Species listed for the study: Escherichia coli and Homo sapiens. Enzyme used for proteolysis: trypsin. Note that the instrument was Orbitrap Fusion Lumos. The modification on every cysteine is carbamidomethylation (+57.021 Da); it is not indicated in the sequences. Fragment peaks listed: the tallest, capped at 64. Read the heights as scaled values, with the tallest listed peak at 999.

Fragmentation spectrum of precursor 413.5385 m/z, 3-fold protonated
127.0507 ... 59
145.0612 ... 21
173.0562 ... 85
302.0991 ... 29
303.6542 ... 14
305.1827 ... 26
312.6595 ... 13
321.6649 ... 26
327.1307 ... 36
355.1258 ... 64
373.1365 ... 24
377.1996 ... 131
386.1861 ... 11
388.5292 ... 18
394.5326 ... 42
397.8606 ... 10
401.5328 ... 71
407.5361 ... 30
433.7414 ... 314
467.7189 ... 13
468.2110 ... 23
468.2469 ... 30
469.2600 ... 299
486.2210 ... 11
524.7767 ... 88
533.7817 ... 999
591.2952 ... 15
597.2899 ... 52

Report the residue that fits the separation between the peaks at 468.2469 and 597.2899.
A difference of 129.0430 is observed; it matches glutamate (E), residue mass 129.0426.

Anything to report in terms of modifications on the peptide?
None to report.

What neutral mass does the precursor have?
1237.594 Da, the result of (m/z minus 1.00728) times 3.

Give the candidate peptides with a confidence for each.
GDEALREYSAK - almost certain

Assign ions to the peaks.
305.1827 (y3), 468.2469 (y4), 597.2899 (y5), 377.1996 (y6++), 433.7414 (y7++), 469.2600 (y8++), 533.7817 (y9++), 591.2952 (y10++), 394.5326 (y10+++), 173.0562 (b2), 302.0991 (b3), 373.1365 (b4), 486.2210 (b5), 321.6649 (b6++), 386.1861 (b7++), 467.7189 (b8++), 524.7767 (y9-H2O++), 355.1258 (b4-H2O), 468.2110 (b5-H2O), 312.6595 (b6-H2O++), 145.0612 (a2), 407.5361 (precursor-H2O+++)